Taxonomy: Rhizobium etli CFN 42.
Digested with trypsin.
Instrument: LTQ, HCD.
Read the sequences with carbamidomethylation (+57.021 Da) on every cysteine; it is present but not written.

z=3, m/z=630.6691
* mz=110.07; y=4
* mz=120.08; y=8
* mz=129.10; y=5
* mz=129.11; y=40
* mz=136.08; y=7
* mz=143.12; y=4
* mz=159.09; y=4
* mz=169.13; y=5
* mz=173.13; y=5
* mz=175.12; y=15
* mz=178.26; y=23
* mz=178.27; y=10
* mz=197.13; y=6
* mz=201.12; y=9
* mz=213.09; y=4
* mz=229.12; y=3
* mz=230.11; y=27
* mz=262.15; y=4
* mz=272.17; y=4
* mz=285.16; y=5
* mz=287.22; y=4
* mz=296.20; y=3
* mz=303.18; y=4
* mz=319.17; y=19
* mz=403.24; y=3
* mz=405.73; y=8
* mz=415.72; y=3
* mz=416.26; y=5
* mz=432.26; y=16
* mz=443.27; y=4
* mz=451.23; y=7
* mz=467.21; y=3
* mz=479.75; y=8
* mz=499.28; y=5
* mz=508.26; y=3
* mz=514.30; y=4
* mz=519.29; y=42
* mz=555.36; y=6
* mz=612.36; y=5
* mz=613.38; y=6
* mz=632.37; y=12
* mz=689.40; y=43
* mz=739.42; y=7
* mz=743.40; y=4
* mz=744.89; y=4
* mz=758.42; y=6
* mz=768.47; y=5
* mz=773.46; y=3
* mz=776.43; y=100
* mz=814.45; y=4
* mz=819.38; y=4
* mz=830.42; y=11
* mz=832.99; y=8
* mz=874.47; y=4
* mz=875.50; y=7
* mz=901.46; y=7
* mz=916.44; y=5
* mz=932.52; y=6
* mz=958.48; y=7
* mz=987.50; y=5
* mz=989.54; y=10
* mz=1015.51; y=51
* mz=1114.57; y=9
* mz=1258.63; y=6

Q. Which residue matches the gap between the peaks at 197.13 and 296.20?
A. Here the gap is 99.07, a match for valine (V) with its residue mass of 99.07.

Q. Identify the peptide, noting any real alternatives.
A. VPVFGLGCAGGVSGLSIGSR [very high]

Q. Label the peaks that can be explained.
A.
| m/z | ion |
|---|---|
| 776.43 | y8 |
| 1015.51 | b11 |
| 689.40 | y7 |
| 519.29 | y5 |
| 319.17 | y3 |
| 432.26 | y4 |
| 175.12 | y1 |
| 632.37 | y6 |
| 830.42 | b8 |
| 989.54 | y11 |
| 1114.57 | b12 |
| 201.12 | int LS |
| 120.08 | imm. F |
| 901.46 | b9 |
| 958.48 | b10 |
| 875.50 | y9 |
| 758.42 | y8-H2O |
| 932.52 | y10 |
| 613.38 | b6 |
| 197.13 | b2 |
| 1258.63 | b14 |
| 169.13 | a2 |
| 173.13 | int LS-CO |
| 262.15 | y2 |
| 443.27 | b4 |
| 514.30 | int PVFGL |
| 296.20 | b3 |

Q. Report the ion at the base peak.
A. The peak at m/z 776.43 is assigned to y8, which represents the last 8 residues (SGLSIGSR), charge 1+.

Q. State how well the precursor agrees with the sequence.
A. The mass error is +1.3 ppm, as the calculated m/z is 630.6682.

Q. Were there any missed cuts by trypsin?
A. No, none.